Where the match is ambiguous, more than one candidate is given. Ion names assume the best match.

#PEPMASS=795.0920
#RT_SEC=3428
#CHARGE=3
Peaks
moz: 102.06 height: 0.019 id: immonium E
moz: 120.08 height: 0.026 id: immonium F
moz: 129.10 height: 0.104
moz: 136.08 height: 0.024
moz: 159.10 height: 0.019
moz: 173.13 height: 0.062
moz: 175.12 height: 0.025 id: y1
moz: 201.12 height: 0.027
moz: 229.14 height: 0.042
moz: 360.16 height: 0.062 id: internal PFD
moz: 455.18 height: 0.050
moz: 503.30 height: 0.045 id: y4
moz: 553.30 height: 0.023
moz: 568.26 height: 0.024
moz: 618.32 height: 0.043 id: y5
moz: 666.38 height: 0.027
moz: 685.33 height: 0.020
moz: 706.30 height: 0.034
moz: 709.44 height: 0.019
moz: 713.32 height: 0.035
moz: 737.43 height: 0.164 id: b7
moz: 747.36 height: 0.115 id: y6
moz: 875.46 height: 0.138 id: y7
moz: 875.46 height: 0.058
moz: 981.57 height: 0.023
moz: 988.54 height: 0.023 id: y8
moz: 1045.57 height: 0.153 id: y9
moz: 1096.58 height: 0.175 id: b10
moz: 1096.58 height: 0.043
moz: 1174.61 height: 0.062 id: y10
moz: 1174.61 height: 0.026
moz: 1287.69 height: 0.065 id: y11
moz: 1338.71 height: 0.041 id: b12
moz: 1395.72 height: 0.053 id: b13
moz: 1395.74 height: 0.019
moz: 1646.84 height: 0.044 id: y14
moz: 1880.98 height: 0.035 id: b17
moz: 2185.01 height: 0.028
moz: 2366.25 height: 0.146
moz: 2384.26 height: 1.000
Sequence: RPGLELAPFDLEGIKEDLTNR
Confidence in the match: very high
Other candidates: nothing close
Monoisotopic mass: 2382.2543 Da; Cleavages seen: 10 of 20; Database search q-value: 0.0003; Residues whose order the peaks leave open: R1-A7, P8-D10, L18-N20

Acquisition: Protease used: trypsin.